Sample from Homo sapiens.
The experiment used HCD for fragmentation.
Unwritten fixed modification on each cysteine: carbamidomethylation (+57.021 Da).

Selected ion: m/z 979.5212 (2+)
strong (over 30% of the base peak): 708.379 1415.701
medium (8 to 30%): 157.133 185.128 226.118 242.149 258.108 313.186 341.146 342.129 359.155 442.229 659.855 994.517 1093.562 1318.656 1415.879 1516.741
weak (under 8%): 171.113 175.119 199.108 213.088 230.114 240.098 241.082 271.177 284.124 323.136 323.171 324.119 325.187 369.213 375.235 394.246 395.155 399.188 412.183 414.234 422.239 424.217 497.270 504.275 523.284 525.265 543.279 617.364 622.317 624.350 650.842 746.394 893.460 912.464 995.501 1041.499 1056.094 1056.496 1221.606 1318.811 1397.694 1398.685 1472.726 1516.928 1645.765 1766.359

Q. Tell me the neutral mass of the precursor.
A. M = (m/z − 1.00728) × 2 = 1957.028 Da.

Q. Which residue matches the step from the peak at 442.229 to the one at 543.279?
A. It works out to 101.050, which fits threonine (T) (residue mass 101.048).

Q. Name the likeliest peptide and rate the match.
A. ALQETPPQVTFELESLR (99%)

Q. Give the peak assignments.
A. y1 at 175.12; y3 at 375.24; y4 at 504.28; y5 at 617.36; y6 at 746.39; y8 at 994.52; y11++ at 659.86; y12++ at 708.38; b2 at 185.13; b3 at 313.19; b4 at 442.23; b5 at 543.28; y2-NH3 at 271.18; y11-H2O++ at 650.84; b4-H2O at 424.22; b5-H2O at 525.27; b6-H2O at 622.32; a2 at 157.13; a4 at 414.23; int(PPQ) at 323.17; int(PQV) at 325.19; int(QET-H2O) at 341.15; int(QET) at 359.16; int(PPQV) at 422.24; int(PPQVT) at 523.28

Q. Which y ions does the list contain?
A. y1, y3, y4, y5, y6, y8, y11 and y12.

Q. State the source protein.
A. Capping protein, Arp2/3 and myosin-I linker protein 2 (CARMIL2, Q6F5E8), residues 76 to 92.

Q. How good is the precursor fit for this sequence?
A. theoretical_mz=979.5151; error=+6.2 ppm.